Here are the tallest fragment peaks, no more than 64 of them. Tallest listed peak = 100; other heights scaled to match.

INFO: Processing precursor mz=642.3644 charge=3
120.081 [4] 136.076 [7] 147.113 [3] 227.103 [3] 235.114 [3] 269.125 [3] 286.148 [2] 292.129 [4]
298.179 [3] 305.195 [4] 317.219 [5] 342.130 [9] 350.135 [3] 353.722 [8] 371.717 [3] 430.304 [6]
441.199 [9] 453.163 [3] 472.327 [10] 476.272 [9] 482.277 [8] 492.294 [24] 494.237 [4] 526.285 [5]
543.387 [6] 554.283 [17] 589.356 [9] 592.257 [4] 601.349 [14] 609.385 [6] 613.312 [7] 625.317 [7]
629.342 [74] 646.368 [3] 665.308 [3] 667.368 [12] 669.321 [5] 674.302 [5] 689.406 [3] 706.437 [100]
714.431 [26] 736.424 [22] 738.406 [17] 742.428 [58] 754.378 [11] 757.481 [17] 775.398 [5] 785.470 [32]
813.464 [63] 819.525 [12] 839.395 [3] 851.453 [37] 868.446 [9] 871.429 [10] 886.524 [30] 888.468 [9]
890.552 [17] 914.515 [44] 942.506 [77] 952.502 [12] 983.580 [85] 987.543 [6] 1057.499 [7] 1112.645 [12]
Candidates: {"ERPVFIAEPEDVLIAVK": "confident"}
Modifications: none; Calculated mass: 1924.0670 Da; Explained intensity: 61%; Bond coverage: 12 of 16; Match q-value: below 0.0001; Source protein: N-acetylgalactosaminide beta-1,3-galactosyltransferase (BN1205_091825, A0A125YWA4); Residues: 406-422; Protein's organism: Toxoplasma gondii; Measured neutral mass: 1924.071 Da; Residues whose order the peaks leave open: E1-R2, P3-V4, D11-V12, A15-V16
Ions assigned:
120.081  immonium F
147.113  y1
227.103  int(EP)
269.125  b2-NH3
286.148  b2
317.219  y3
342.130  int(PED)
371.717  b6 2+
430.304  y4
441.199  int(PEDV)
482.277  b4
492.294  y9 2+
543.387  y5
554.283  int(PEDVL)
601.349  a5
629.342  b5
667.368  int(PEDVLI)
714.431  a6
742.428  b6
757.481  y7
785.470  a7
813.464  b7
886.524  y8
914.515  a8
942.506  b8
983.580  y9
Likely interfering peptide: LNEHFLNTTDFLDTIK, 3+, precursor 641.00. Ions: y4 476.272, b4 494.237, y5 589.356, y6 736.424, y7 851.453, y8 952.502

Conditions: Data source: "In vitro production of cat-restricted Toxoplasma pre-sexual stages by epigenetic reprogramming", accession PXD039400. The study covers Homo sapiens and Toxoplasma gondii RH. Conditions of this sample: strain: RH AP2XII-1 mAID / AP2XI-2 mAID; material: infected human foreskin fibroblast cells; genotype: AP2XII-1 and AP2XI-2 conditional double knockdown (auxin-inducible degron); treatment: indole-3-acetic acid (AP2 depletion); time: 48 h; medium: DMEM with 10% fetal bovine serum. Peptides were generated by digestion with trypsin. Measurements were performed with Q Exactive HF as the instrument.